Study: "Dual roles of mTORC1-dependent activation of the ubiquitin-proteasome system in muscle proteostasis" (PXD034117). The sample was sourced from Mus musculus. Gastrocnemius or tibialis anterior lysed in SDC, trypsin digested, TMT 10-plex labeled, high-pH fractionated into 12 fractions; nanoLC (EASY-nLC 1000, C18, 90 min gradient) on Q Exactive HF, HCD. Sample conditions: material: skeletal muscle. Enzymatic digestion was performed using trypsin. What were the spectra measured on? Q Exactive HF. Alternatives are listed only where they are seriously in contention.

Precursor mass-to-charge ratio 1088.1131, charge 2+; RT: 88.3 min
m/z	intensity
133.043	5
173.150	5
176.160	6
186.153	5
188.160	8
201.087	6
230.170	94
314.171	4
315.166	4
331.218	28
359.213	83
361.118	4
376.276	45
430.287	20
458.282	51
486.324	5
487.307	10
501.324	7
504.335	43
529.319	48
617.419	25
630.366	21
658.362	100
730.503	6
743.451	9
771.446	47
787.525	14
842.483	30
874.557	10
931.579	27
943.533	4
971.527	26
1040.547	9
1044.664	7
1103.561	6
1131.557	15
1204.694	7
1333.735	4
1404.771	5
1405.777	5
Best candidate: [TMT6plex]-EVAELAEC[Carbamidomethyl]IGSGLIQK[TMT6plex] (99%)
Chemical formula: C89[13C]8H165N21[15N]2O30S | Theoretical neutral mass: 2174.2023 Da | Precursor mass error: +4.3 ppm | Intensity explained: 96% | Cleavages seen: 15 of 15 | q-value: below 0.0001 | Source protein: Long-chain-fatty-acid--CoA ligase 1 (Acsl1, P41216) | Organism: Mus musculus | Neutral mass: 2174.212 Da
Interpreted peaks:
* 658.362 = b4
* 230.170 = tag ion
* 359.213 = b1
* 458.282 = b2
* 529.319 = b3
* 771.446 = b5
* 376.276 = y1
* 504.335 = y2
* 842.483 = b6
* 331.218 = a1
* 931.579 = y7
* 971.527 = b7
* 617.419 = y3
* 630.366 = a4
* 430.287 = a2
* 1131.557 = b8
* 787.525 = y5
* 487.307 = y2-17
* 874.557 = y6
* 743.451 = a5
* 501.324 = a3
* 1204.694 = y9
* 1044.664 = y8
* 730.503 = y4
* 1103.561 = a8
* 201.087 = internal-AE
* 1405.777 = y11+i
* 133.043 = imm(C(cam))
* 486.324 = y2-18
* 1404.771 = y11
* 1333.735 = y10
* 314.171 = internal-AEL
* 315.166 = internal-IGSG
* 943.533 = a7
* 361.118 = internal-AEC[Carbamidomethyl]